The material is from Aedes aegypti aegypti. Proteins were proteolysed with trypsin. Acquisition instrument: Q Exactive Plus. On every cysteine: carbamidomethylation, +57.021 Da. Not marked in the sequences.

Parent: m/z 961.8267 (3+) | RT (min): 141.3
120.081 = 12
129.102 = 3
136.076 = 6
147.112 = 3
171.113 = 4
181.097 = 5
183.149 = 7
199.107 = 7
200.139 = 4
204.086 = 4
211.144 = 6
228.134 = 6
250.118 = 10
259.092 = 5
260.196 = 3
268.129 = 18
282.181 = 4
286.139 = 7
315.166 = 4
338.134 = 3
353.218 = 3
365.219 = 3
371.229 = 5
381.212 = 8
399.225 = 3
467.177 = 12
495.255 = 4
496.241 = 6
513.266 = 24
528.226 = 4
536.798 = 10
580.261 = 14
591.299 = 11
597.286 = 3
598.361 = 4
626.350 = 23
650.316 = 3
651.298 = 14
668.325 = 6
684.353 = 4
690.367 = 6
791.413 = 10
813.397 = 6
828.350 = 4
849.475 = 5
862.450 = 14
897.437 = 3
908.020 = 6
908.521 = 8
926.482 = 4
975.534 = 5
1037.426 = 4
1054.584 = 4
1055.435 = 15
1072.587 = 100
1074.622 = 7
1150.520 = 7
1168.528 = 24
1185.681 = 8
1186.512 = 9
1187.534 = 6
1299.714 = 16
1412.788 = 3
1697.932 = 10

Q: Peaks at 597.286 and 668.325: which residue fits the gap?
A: The separation is 71.039, consistent with alanine (A) at residue mass 71.037.

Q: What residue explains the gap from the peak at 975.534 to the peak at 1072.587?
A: Taking the difference yields 97.053, in agreement with proline (P), residue mass 97.053.

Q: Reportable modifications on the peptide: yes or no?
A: Negative.

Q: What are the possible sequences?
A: QPEELACTGSIPTSINIPLATVSDELK (confident, 99%)

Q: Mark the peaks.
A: 129.102 -> y1-H2O, 147.112 -> y1, 171.113 -> internal-PT-CO, 181.097 -> internal-PT-H2O, 183.149 -> internal-IP-CO, 199.107 -> internal-PT, 200.139 -> internal-IN-CO, 211.144 -> internal-IP, 228.134 -> internal-IN, 259.092 -> internal-EE, 260.196 -> y2, 268.129 -> internal-PTS-H2O, 282.181 -> internal-PLA, 286.139 -> internal-PTS, 315.166 -> internal-SIN, 338.134 -> b3-NH3, 371.229 -> y3-H2O, 399.225 -> internal-SIPT, 467.177 -> b4-NH3, 513.266 -> internal-PTSIN, 536.798 -> y10++, 580.261 -> b5-NH3, 591.299 -> y5, 597.286 -> b5, 626.350 -> internal-PTSINI, 650.316 -> b6-H2O, 651.298 -> b6-NH3, 668.325 -> b6, 690.367 -> y6, 791.413 -> y7, 828.350 -> b7, 849.475 -> y16++, 862.450 -> y8, 975.534 -> y9, 1054.584 -> y10-H2O, 1055.435 -> b10-H2O, 1072.587 -> y10, 1168.528 -> b11-H2O, 1185.681 -> y11, 1299.714 -> y12, 1412.788 -> y13, 1697.932 -> y16

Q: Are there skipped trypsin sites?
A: No.

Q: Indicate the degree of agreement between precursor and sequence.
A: The theoretical value, m/z 961.8267, yields a relative error of 0.0 ppm.